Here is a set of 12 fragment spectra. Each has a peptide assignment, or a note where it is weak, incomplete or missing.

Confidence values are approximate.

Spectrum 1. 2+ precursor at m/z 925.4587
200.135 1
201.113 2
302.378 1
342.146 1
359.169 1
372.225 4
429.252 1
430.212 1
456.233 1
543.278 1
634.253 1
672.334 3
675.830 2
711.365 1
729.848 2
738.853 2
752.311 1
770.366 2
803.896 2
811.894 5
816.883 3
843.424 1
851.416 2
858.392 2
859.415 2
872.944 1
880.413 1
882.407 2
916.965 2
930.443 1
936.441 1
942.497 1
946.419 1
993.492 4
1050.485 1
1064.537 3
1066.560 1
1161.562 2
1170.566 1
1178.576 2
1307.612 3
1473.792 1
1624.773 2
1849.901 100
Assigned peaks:
372.225  y4+
880.413  y8+
993.492  y9+
1064.537  y10+
1178.576  y11+
1307.612  y12+
811.894  y15++
359.169  b3+
430.212  b4+
672.334  b6+
1161.562  y11-NH3+
342.146  b3-NH3+
1849.901  p+
Putative peptide: NIMALENAITQQEGPAK, carrying a sodium ion in place of a proton (+21.982 Da) at an undetermined site (90%)

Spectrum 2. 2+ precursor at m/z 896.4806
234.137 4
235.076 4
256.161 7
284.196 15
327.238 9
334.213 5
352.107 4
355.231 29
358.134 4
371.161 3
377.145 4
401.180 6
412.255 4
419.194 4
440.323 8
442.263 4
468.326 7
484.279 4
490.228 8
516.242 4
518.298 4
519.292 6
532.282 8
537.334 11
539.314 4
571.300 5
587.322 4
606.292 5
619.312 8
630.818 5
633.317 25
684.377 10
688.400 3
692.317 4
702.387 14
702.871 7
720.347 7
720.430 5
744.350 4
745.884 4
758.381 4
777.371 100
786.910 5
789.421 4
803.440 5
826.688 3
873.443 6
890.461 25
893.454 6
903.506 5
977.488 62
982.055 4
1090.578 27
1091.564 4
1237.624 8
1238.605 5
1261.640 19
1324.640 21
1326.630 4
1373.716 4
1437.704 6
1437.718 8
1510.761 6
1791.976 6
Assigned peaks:
518.298  y5+
633.317  y6+
720.347  y7+
777.371  y8+
890.461  y9+
977.488  y10+
1090.578  y11+
1237.624  y12+
619.312  y12++
1324.640  y13+
1437.718  y14+
284.196  b3+
355.231  b4+
468.326  b5+
702.387  b7+
873.443  y9-NH3+
745.884  y15-H2O++
537.334  b6-H2O+
684.377  b7-H2O+
327.238  a4+
440.323  a5+
235.076  SM[Oxidation] internal
419.194  AISM[Oxidation] internal
Putative peptide: VIAAISM[Oxidation]LSLGSN[Deamidated]GNLSK (95%)
Modifications: oxidation on M7 and deamidation on N13
Calculated mass: 1790.9448 Da
Cleavages seen: 11 of 17

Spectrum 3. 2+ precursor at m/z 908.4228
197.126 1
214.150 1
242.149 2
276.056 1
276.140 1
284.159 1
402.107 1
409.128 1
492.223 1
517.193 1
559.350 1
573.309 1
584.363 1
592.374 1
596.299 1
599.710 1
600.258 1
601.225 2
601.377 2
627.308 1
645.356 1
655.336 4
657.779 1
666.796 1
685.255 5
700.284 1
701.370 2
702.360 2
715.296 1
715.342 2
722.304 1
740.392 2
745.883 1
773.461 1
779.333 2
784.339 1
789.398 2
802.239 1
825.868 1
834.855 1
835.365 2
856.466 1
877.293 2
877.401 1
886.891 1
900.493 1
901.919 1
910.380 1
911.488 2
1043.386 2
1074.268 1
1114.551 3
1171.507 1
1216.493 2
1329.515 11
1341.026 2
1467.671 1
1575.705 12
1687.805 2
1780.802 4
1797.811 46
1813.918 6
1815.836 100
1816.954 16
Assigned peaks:
601.377  y5+
773.461  y7+
1114.551  y10+
1687.805  y15+
242.149  b2+
1043.386  b9+
1329.515  b12+
779.333  y14-NH3++
685.255  b6-NH3+
1815.836  p+
Putative peptide: QLC[Carbamidomethyl]DNAGFDATNILNK plus a sodium ion in place of a proton (+21.982 Da), site not determined (40%) / something unlisted (60%)

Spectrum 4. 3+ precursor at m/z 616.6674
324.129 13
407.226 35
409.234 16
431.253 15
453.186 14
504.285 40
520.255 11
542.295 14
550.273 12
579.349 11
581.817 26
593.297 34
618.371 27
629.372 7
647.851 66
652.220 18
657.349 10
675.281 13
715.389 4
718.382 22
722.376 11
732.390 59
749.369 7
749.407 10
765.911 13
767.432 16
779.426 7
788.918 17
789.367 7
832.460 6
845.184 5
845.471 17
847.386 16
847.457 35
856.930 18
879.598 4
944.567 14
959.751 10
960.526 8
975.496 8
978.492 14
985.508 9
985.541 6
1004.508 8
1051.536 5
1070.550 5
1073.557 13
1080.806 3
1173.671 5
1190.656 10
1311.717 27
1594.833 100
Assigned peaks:
407.226  y3+
504.285  y4+
732.390  y6+
845.471  y7+
1173.671  y10+
788.918  y13-NH3++
749.369  PWHTIN internal
Putative peptide: GPVPWHTINLDLPPYK isolated at M+1 (55%) / GPVPWHTIN[Deamidated]LDLPPYK (15%) / something unlisted (30%)
Deamidation and a 13C precursor both add about 1 Da.

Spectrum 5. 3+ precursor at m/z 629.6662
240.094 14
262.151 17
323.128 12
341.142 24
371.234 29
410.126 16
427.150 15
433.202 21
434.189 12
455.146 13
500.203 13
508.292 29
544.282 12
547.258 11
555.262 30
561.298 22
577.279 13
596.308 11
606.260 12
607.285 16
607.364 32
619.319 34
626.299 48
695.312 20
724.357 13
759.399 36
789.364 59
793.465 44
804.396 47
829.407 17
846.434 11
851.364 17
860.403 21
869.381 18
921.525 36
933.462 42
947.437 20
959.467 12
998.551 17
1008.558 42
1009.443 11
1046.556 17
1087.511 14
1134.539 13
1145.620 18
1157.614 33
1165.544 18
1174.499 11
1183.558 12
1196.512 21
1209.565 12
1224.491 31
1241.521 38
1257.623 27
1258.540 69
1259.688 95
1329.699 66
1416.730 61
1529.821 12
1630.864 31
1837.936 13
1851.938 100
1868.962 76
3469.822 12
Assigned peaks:
371.234  y3+
508.292  y4+
607.364  y5+
793.465  y7+
921.525  y8+
1008.558  y9+
1145.620  y10+
1329.699  y12+
1416.730  y13+
1529.821  y14+
1630.864  y15+
240.094  b2-NH3+
341.142  b3-NH3+
724.357  b7-H2O+
Putative peptide: QQTLSPSHSQSVVHPVR (99%)
Modifications: none
Calculated mass: 1885.9759 Da
Cleavages seen: 11 of 16
Cleavage: one end was not made by the enzyme

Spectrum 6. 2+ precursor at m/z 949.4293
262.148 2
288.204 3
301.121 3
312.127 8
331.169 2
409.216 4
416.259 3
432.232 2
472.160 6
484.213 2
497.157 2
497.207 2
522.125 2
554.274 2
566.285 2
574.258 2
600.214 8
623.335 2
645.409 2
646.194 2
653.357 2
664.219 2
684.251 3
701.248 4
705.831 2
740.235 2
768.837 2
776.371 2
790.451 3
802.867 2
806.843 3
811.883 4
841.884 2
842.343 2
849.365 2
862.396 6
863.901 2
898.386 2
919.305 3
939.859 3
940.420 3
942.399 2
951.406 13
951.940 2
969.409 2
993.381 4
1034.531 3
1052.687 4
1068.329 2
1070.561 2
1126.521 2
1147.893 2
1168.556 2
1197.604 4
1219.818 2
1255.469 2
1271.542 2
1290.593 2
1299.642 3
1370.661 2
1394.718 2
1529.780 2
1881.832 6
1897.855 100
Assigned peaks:
288.204  y2+
416.259  y3+
790.451  y6+
1034.531  y8+
1197.604  y9+
862.396  y14++
312.127  b3+
472.160  b4+
600.214  b6+
993.381  b9+
1255.469  b11+
940.420  p-H2O++
1897.855  p+
Putative peptide: SSHC[Carbamidomethyl]GATYEDFNIQLR (99%)
Modifications: carbamidomethylation on C4
Calculated mass: 1896.8425 Da
Cleavages seen: 11 of 15
Cleavage: one end was not made by the enzyme

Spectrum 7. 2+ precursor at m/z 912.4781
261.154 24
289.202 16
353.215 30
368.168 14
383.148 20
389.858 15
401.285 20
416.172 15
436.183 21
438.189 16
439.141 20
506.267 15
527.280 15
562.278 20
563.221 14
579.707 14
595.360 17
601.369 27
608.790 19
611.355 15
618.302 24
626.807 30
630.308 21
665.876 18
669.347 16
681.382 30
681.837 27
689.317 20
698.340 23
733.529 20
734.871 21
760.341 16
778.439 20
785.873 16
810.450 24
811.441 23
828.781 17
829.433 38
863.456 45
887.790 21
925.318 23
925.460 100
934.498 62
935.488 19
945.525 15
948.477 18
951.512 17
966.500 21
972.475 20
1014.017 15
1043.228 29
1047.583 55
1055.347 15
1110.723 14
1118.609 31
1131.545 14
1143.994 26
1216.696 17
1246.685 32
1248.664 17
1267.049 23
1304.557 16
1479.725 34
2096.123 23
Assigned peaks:
401.285  y3+
601.369  y5+
863.456  y7+
934.498  y8+
1047.583  y9+
1118.609  y10+
1246.685  y11+
689.317  b6-NH3+
760.341  b7-NH3+
Putative peptide: FLTSEQALADFAELIR (90%)
Modifications: none
Calculated mass: 1822.9465 Da
Cleavages seen: 7 of 15
Cleavage: one end was not made by the enzyme

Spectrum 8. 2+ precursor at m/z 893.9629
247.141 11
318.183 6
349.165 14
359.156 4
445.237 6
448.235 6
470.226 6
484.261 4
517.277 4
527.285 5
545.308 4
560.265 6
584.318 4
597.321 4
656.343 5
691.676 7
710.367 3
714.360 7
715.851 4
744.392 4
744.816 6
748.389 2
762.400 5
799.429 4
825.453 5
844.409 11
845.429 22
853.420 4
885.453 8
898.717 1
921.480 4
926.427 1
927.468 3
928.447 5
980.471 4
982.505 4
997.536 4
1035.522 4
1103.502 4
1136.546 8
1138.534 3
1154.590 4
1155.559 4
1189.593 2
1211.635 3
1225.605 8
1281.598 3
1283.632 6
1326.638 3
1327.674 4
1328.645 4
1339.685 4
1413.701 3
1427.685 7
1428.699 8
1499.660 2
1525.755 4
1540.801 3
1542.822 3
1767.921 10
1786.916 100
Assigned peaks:
448.235  y4+
1225.605  y11+
1326.638  y12+
1427.685  y13+
714.360  y13++
1540.801  y14+
247.141  b2+
1211.635  b11+
1339.685  b12+
1136.546  y10-H2O+
885.453  p-NH3++
1786.916  p+
1428.699  y13+ isotope
Putative peptide: VFLTTAEVISQQVSDK and a sodium ion in place of a proton (+21.982 Da), position not fixed by the fragments (40%) / something unlisted (60%)

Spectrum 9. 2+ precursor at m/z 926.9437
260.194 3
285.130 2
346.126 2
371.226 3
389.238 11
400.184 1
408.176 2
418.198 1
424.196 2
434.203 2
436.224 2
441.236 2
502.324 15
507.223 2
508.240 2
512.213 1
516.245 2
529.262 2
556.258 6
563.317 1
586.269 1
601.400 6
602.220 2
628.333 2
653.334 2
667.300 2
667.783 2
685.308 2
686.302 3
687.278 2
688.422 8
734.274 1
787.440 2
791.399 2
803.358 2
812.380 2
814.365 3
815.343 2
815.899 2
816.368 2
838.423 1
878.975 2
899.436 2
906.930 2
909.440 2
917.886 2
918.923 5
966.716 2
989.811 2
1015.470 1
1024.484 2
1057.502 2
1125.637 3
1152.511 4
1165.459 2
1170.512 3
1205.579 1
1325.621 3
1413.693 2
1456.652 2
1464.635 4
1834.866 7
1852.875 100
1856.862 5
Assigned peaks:
260.194  y2+
389.238  y3+
502.324  y4+
601.400  y5+
688.422  y6+
285.130  b2+
441.236  b3+
556.258  b4+
685.308  b5+
1165.459  b9+
1464.635  b12+
371.226  y3-H2O+
909.440  y8-NH3+
667.300  b5-H2O+
1852.875  p+
Putative peptide: HFRDEELSC[Trioxidation]SVLELK (85%) / something unlisted (15%)
Modifications: trioxidation on C9
Calculated mass: 1851.8673 Da
Cleavages seen: 9 of 14

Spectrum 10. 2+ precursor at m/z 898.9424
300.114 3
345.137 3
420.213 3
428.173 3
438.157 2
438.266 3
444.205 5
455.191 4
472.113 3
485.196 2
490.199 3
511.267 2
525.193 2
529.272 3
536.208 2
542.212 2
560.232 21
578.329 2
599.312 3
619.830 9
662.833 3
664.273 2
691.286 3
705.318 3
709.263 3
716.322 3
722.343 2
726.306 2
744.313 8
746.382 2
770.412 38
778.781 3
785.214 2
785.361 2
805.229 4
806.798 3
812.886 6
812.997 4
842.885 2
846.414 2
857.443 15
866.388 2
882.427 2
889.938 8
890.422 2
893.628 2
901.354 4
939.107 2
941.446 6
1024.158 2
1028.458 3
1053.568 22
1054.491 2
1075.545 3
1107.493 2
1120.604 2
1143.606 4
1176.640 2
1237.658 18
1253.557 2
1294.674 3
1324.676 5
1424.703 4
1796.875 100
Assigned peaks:
770.412  y8+
857.443  y9+
1053.568  y11+
1237.658  y13+
1324.676  y14+
812.886  y17++
345.137  b4+
560.232  b6+
744.313  b8+
599.312  y6-NH3+
746.382  y16-H2O++
455.191  b5-H2O+
542.212  b6-H2O+
726.306  b8-H2O+
1107.493  b12-NH3+
716.322  a8+
889.938  p-H2O++
890.422  p-NH3++
1796.875  p+
Putative peptide: ATN[Deamidated]GQSPSPVSPGPASVSR (85%) / something unlisted (15%)
Modifications: deamidation on N3
Calculated mass: 1795.8701 Da
Cleavages seen: 7 of 18

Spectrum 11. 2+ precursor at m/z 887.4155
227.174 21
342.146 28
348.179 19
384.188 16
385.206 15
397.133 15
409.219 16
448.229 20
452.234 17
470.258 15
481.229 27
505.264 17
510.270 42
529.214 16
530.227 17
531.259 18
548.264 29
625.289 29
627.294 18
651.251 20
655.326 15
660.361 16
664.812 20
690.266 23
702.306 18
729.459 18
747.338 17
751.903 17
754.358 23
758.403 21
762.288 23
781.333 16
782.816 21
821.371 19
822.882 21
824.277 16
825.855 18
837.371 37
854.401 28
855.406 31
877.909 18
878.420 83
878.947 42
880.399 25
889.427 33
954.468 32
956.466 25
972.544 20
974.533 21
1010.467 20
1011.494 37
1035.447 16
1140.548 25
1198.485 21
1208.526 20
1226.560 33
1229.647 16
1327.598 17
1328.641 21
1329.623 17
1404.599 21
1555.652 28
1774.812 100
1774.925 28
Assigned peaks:
409.219  y3+
510.270  y4+
625.289  y5+
854.401  y7+
1226.560  y11+
1327.598  y12+
548.264  b5+
821.371  b8+
837.371  y7-NH3+
878.420  p-H2O++
Putative peptide: FALDTSEGVTQDTFSR (75%) / something unlisted (25%)

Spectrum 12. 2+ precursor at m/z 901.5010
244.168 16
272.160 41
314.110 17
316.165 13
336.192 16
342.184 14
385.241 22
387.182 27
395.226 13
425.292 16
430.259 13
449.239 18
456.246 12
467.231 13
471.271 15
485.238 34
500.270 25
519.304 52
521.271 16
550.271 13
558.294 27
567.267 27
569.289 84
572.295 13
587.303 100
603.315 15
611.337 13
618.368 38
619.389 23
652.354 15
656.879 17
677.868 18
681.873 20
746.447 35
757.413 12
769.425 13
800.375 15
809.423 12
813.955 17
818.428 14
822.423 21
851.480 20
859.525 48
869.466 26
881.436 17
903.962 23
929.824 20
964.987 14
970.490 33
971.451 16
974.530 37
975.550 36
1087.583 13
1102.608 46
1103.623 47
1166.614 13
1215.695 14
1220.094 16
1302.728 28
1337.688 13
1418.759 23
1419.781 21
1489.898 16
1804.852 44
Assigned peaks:
746.447  y7+
859.525  y8+
1102.608  y10+
1215.695  y11+
1302.728  y12+
272.160  b3+
385.241  b4+
500.270  b5+
587.303  b6+
757.413  y14-NH3++
813.955  y15-NH3++
569.289  b6-H2O+
1166.614  b11-H2O+
1337.688  b13-NH3+
244.168  a3+
456.246  N[Deamidated]LQV internal
485.238  QN[Deamidated]LQ internal
Putative peptide: SALLDSIQN[Deamidated]LQVALTSK (80%) / SALLDSIQ[Deamidated]NLQVALTSK (20%)
The fragments leave the site open.

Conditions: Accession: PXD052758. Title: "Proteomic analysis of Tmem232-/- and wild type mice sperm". The biological material was derived from Mus musculus. The protease used was trypsin. Source instrument: timsTOF Pro. The software merged each recognised isotope cluster into one peak at charge 1.